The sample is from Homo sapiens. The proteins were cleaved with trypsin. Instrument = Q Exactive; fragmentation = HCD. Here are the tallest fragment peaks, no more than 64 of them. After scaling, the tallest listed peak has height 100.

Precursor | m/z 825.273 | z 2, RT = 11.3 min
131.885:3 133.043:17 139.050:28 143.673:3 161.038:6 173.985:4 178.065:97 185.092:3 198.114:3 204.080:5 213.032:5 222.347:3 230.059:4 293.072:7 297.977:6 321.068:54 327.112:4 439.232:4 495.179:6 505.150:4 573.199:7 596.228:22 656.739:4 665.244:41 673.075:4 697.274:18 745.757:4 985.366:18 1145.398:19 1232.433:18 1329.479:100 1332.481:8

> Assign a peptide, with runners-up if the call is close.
{"C(+57.02)C(+57.02)PSC(+57.02)C(+57.02)QTTC(+57.02)C(+57.02)R": "99%"}

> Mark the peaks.
495.179 -> y3+, 596.228 -> y4+, 697.274 -> y5+, 985.366 -> y7+, 1145.398 -> y8+, 573.199 -> y8++, 1232.433 -> y9+, 1329.479 -> y10+, 665.244 -> y10++, 321.068 -> b2+, 505.150 -> b4+, 133.043 -> a1+, 293.072 -> a2+, 185.092 -> internal-PS